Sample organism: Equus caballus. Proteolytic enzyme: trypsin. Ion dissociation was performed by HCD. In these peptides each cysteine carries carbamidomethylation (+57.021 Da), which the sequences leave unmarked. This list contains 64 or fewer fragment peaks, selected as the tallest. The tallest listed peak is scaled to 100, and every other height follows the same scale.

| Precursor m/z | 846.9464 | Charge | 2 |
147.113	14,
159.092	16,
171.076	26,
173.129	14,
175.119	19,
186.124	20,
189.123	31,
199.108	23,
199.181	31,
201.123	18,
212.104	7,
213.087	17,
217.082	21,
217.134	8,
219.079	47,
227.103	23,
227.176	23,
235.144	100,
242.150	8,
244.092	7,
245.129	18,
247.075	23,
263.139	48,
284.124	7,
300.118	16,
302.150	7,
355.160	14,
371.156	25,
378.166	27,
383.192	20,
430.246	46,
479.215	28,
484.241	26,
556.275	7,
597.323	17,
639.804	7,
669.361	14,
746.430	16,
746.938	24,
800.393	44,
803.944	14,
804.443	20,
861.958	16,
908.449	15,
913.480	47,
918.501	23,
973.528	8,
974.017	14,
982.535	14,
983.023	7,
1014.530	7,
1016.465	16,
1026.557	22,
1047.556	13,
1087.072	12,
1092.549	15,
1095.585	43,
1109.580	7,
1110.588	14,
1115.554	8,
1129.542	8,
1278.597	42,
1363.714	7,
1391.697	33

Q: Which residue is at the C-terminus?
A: Glycine, written G.

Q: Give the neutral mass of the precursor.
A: That works out to 1691.878 Da: (m/z − 1.00728) × 2.

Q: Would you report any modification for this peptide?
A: No reportable modification.

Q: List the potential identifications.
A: YVDTPFGKPSDALILG
ID confidence: almost certain

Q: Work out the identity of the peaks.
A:
* 189.123 = y2+
* 235.144 = a2+
* 245.129 = b2-H2O+
* 263.139 = b2+
* 300.118 = int. PSD
* 302.150 = int. PFG
* 371.156 = int. PSDA
* 378.166 = b3+
* 430.246 = int. PFGK
* 479.215 = b4+
* 484.241 = int. PSDAL
* 597.323 = int. PSDALI
* 639.804 = b12++
* 908.449 = b8+
* 1278.597 = b12+
* 1391.697 = b13+

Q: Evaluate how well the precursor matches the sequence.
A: Taking 846.9458 as the calculated m/z, the error equals +0.7 ppm.